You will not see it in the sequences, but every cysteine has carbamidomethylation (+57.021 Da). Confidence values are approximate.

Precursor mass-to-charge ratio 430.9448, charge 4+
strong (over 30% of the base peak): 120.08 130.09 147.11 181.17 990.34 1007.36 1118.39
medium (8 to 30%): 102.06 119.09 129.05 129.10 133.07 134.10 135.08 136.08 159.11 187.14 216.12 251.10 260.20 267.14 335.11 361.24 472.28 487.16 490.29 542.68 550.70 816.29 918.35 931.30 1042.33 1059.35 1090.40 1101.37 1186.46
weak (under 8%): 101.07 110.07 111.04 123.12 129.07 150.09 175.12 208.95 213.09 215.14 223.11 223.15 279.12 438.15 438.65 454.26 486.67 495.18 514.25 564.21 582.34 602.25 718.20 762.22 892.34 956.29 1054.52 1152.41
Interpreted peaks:
  147.11 y1 +K
  260.20 y2 +L
  361.24 y3 +T
  490.29 y4 +E
  762.22 b6
  990.34 b8 +LD
  1118.39 b9 +Q
  129.10 y1-H2O
  130.09 y1-NH3
  472.28 y4-H2O
  1101.37 b9-NH3
  1090.40 a9
  101.07 Imm-Q
  102.06 Imm-E
  136.08 Imm-Y
Putative peptide: NSYEETLDQLETLK + a calcium ion in place of two protons (+37.947 Da) (site open)
Assignment confidence: 90%
Alternative assignments: n/a

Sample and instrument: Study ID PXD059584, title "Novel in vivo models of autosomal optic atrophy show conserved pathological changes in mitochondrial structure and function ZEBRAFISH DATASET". The material is from Danio rerio. Sample details: material: larval heads. The proteins were cleaved with trypsin. Which instrument? Q Exactive. Charge deconvolution was applied to those fragments whose charge was readable.